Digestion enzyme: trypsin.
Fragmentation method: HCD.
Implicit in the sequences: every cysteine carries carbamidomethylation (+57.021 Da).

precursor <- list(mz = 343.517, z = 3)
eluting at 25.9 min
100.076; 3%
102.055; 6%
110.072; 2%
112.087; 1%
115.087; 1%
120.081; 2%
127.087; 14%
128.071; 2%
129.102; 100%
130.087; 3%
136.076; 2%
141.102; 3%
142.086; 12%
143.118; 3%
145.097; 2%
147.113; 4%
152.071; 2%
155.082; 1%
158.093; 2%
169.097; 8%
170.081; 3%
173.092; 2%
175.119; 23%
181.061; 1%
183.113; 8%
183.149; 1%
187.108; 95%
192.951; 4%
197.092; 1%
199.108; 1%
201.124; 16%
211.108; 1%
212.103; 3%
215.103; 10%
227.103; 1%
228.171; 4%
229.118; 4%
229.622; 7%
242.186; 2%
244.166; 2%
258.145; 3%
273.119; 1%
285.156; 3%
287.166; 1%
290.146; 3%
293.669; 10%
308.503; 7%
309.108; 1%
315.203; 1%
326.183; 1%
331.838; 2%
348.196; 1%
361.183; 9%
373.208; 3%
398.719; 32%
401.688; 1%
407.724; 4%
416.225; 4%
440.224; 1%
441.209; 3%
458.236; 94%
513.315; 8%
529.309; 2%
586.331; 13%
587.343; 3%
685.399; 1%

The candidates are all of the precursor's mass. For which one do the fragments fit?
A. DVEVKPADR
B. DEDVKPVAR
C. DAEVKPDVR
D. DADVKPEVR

A (DVEVKPADR).

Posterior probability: 99%
Fragment assignments: Imm-E at 102.055, Imm-R-17 at 112.087, internal-PA-28 at 141.102, y1-17 at 158.093, internal-PA at 169.097, y1 at 175.119, a2 at 187.108, b2-18 at 197.092, internal-VE-28 at 201.124, internal-VE-18 at 211.108, b2 at 215.103, internal-VK at 228.171, internal-VE at 229.118, y4(2+) at 229.622, y2-17 at 273.119, y5-17(2+) at 285.156, y2 at 290.146, y5(2+) at 293.669, y3 at 361.183, y7-18(2+) at 398.719, y7(2+) at 407.724, y4-18 at 440.224, y4-17 at 441.209, y4 at 458.236, y5 at 586.331, y6 at 685.399